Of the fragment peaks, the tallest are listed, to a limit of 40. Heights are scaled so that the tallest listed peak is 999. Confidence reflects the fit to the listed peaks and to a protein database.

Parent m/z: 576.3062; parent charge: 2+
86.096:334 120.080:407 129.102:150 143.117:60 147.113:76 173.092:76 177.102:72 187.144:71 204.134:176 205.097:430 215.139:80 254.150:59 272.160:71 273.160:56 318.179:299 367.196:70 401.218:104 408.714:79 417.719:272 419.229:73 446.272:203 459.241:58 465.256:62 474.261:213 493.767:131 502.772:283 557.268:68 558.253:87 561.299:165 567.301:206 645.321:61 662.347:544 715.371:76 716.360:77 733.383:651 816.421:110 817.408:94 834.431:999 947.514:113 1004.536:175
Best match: FGLTATDKNGK
Estimated probability: 99%
PTMs: none
Formula: C50H82N14O17
Monoisotopic mass: 1150.5982 Da
Explained intensity: 96%
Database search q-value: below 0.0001
Measured neutral mass: 1150.598 Da
What each peak is:
86.096 334 Imm-L/I
120.080 407 Imm-F
129.102 150 y1-H2O+
143.117 60 unknown
147.113 76 y1+
173.092 76 int. TA
177.102 72 a2+
187.144 71 int. LT-CO
204.134 176 y2+
205.097 430 b2+
215.139 80 int. LT
254.150 59 int. GLT-H2O
272.160 71 int. GLT
273.160 56 unknown
318.179 299 b3+
367.196 70 y7++
401.218 104 b4-H2O+
408.714 79 b8-H2O++
417.719 272 b8++
419.229 73 b4+
446.272 203 y4+
459.241 58 unknown
465.256 62 y9-H2O++
474.261 213 y9++
493.767 131 y10-H2O++
502.772 283 y10++
557.268 68 unknown
558.253 87 unknown
561.299 165 y5+
567.301 206 p-H2O++
645.321 61 y6-NH3+
662.347 544 y6+
715.371 76 y7-H2O+
716.360 77 y7-NH3+
733.383 651 y7+
816.421 110 b8-H2O+
817.408 94 b8-NH3+
834.431 999 b8+
947.514 113 y9+
1004.536 175 y10+

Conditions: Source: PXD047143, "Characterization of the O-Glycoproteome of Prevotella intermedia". Sample from Prevotella intermedia ATCC 25611 = DSM 20706. Experimental condition: strain: ATCC 25611. The peptides come from proteins digested with trypsin. For these measurements the instrument was Orbitrap Fusion Lumos.